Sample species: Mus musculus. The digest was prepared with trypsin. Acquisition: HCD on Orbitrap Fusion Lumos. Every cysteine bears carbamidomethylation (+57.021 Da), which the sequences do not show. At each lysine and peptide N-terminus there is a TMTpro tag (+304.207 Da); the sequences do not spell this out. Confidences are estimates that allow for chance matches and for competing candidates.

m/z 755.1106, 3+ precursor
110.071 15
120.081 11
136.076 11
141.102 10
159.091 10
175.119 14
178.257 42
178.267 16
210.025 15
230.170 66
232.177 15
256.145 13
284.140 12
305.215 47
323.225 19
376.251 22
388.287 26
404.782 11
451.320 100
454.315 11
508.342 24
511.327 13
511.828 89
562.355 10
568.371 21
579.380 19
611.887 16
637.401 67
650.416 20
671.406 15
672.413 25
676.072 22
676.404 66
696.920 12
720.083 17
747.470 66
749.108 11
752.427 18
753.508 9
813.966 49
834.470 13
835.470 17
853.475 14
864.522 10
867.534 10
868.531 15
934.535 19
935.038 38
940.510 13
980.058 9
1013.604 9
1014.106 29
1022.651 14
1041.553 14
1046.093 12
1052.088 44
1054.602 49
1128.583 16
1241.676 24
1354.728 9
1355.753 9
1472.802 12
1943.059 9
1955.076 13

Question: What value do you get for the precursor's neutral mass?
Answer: 2262.310 Da = 3 × (m/z − 1.00728).

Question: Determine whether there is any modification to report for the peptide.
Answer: The answer is no.

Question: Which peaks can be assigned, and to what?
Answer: 451.320: y1 +K; 637.401: y2 +W; 752.427: y3 +D; 853.475: y4 +T; 940.510: y5 +S; 1041.553: y6 +T; 1128.583: y7 +S; 1241.676: y8 +L; 376.251: b1 +A; 404.782: b2^2 +K; 454.315: b3^2 +V; 1022.651: b4 +D; 511.828: b4^2; 568.371: b5^2 +L; 611.887: b6^2 +S; 813.966: b10^2; 835.470: y4-H2O; 696.920: b8-H2O^2; 749.108: prec-H2O^3; 159.091: Imm-W; 305.215: intact tag

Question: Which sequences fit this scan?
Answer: AKVDLSTSTDWK
Confidence: 99%

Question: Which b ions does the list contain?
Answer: b1, b2, b3, b4, b5, b6 and b10.

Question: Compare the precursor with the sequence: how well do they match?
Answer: The error is +2.6 ppm relative to the theoretical m/z of 755.1087.

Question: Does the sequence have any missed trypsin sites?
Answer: It contains 1, located after K2.